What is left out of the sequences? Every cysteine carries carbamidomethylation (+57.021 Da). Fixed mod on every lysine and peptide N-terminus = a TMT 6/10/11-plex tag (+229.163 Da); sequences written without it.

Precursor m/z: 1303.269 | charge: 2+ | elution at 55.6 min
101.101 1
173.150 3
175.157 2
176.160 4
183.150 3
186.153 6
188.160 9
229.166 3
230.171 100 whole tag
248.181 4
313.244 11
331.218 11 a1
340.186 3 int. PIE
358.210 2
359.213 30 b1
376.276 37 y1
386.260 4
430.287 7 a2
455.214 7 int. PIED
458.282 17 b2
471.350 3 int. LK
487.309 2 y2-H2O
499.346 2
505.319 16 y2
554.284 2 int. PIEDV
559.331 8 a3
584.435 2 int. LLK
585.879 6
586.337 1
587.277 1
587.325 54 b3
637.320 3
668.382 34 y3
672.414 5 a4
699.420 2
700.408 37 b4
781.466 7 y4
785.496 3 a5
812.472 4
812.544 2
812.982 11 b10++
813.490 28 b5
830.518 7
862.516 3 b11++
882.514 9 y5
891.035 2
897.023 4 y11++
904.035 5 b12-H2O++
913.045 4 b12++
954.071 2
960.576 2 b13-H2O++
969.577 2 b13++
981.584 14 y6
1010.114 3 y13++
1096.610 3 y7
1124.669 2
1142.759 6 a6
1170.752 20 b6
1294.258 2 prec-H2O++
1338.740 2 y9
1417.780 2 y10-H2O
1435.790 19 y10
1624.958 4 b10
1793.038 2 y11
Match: EVELLKPIEDVTIYEK [almost certain, 99%]
Mods: only the fixed ones; Chemical formula: C112[13C]12H204N21[15N]3O35; Calculated monoisotopic mass: 2604.5235 Da; Matched intensity: 86%; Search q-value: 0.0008; From protein: Titin (Ttn, A2ASS6); Protein positions: 13185-13200; Organism: Mus musculus; Precursor neutral mass: 2604.523 Da

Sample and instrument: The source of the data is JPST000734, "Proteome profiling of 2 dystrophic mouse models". Organism: Mus musculus. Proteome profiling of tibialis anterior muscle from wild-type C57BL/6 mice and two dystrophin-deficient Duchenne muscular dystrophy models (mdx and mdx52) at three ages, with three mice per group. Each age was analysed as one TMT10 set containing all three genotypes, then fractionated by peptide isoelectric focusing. Experimental condition: strain: C57BL/6 background; material: tibialis anterior muscle; health: mixed: healthy and Duchenne muscular dystrophy models; multiplexed genotypes: wild type, mdx, mdx52 (3 mice each); fraction: IEF fraction 33. Enzymatic digestion was performed using trypsin. Recorded with HCD fragmentation (instrument: Q Exactive).